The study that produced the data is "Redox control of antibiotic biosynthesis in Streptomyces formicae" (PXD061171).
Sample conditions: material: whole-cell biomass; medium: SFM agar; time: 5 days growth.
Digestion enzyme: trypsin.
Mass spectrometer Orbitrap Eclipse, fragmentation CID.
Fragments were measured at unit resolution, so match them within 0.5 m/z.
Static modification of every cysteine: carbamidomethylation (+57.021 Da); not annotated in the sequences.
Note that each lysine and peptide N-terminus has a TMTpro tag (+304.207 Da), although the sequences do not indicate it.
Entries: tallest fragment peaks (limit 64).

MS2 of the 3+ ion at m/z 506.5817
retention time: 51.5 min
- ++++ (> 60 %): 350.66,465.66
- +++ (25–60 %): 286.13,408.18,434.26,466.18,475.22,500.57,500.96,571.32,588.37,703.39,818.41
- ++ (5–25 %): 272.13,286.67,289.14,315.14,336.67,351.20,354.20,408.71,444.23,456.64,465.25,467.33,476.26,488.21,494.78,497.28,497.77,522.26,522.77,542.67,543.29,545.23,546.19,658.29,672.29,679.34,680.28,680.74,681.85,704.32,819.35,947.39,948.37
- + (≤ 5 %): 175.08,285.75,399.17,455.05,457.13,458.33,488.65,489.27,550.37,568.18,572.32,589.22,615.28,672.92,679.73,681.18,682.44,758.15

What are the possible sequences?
{"EHEDDLWNR": "very strong"}

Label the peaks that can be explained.
mz,ion
465.66,b5^2
350.66,b3^2
408.18,b4^2
475.22,y3
818.41,y6
500.57,precursor-H2O^3
286.13,b2^2
434.26,b1
571.32,b2
588.37,y4
703.39,y5
522.26,b6^2
947.39,y7
819.35,y6 isotope
272.13,y2-NH3
289.14,y2
476.26,y3 isotope
542.67,y8^2
704.32,y5 isotope
948.37,y7 isotope
682.44,b3-H2O
399.17,b4-H2O^2
589.22,y4 isotope
572.32,b2 isotope
615.28,b7^2
175.08,y1

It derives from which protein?
ATPase involved in DNA repair (KY5_1296, A0A291Q4B5), residues 242 to 250; the same sequence is also encoded elsewhere (other genes: 1).

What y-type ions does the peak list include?
y1, y2, y3, y4, y5, y6, y7 and y8.

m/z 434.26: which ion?
The identity of the m/z 434.26 peak is b1: the first residue (E), charge 1+.